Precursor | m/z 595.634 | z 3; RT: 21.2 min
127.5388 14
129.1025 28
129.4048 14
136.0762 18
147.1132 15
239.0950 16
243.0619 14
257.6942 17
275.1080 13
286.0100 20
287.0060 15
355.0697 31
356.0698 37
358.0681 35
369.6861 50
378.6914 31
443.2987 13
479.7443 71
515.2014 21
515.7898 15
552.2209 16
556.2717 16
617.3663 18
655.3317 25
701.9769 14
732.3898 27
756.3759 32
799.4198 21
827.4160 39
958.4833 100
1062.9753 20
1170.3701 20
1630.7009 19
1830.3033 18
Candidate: RVNNGNTAPEDSSPAKK
Reliability: probable, 90%
Mods: none | Chemical formula: C72H121N25O28 | Monoisotopic mass: 1783.8813 Da | Matched intensity: 54% | Protein: Poly [ADP-ribose] polymerase 2 (PARP2, Q9UGN5) | Position in protein: 22-38 | Precursor neutral mass: 1783.880 Da
Peak annotations: {"147.1132": "y1", "443.2987": "y4", "617.3663": "y6", "732.3898": "y7", "958.4833": "y9", "479.7443": "y9^2", "655.3317": "b6", "756.3759": "b7", "378.6914": "b7^2", "827.4160": "b8", "129.1025": "y1-18", "369.6861": "b7-18^2", "799.4198": "a8"}

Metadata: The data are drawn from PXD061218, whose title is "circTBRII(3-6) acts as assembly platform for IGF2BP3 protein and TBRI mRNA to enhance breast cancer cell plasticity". Organism(s): Homo sapiens. The sample: strain: MDA-MB-231; material: cell lysate; extract: RNA pull-down with biotinylated antisense probe, on-bead tryptic digest. The peptides result from digestion with trypsin. Peptides were fragmented with HCD and the spectra were recorded on Orbitrap Exploris 480.